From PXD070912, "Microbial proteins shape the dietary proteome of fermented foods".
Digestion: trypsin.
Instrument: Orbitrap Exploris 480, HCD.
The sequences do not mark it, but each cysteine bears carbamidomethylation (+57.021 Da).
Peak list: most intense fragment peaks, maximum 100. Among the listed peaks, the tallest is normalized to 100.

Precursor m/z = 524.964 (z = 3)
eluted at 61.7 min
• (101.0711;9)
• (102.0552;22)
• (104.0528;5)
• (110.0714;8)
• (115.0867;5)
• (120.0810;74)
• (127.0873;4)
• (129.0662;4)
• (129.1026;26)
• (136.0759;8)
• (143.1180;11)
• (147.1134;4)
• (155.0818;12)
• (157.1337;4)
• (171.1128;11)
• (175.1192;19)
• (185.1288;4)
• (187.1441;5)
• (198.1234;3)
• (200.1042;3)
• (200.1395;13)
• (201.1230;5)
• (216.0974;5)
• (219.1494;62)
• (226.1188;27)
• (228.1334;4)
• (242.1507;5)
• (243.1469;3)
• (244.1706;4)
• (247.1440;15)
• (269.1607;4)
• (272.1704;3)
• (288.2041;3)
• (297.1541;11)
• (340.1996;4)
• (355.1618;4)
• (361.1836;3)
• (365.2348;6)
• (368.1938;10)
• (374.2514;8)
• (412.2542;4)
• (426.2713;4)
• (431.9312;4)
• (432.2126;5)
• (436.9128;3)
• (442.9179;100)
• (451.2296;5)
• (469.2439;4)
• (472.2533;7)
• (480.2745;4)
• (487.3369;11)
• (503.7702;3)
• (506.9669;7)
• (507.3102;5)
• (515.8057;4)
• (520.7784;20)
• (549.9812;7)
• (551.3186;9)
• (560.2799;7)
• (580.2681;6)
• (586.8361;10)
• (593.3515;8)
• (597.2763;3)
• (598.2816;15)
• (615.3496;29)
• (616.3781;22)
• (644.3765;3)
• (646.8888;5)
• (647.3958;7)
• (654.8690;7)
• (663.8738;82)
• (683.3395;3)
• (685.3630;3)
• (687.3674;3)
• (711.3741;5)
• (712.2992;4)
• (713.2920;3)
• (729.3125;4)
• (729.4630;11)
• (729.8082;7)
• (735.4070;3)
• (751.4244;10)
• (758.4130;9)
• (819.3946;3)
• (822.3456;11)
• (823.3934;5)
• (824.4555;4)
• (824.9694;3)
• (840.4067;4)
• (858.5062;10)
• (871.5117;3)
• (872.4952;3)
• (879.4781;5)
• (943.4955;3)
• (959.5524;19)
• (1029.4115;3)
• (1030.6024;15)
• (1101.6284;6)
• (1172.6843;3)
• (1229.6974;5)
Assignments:
- y1, 175.12
- y3, 374.25
- y4, 487.34
- y4 2+, 244.17
- y5, 616.38
- y6, 729.46
- y6 2+, 365.23
- y7, 858.51
- y8, 959.55
- y8 2+, 480.27
- y10, 1101.63
- y10 2+, 551.32
- y11 2+, 586.84
- y12, 1229.70
- y12 2+, 615.35
- y13 2+, 663.87
- y13 3+, 442.92
- b2, 247.14
- b5, 472.25
- y13-H2O 2+, 654.87
- a2, 219.15
- internal-GA-CO, 101.07
- internal-PG-CO, 127.09
- internal-GA, 129.07
- internal-PG, 155.08
- internal-LA-CO, 157.13
- internal-LA, 185.13
- internal-GAA, 200.10
- internal-AK, 200.14
- internal-PGA, 226.12
- internal-PGAA, 297.15
- internal-PGAAA, 368.19
- internal-PGAAAT, 469.24
- Imm-E, 102.06
- Imm-F, 120.08
Proposed sequence: FVPGAAATEIELAKR - almost certain
PTMs: none | Elemental formula: C71H117N19O21 | Theoretical neutral mass: 1571.8671 Da | Explained intensity: 63% | Bond coverage: 11 of 14 | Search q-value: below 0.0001 | Residues the ladder does not order: F1-V2, A13-K14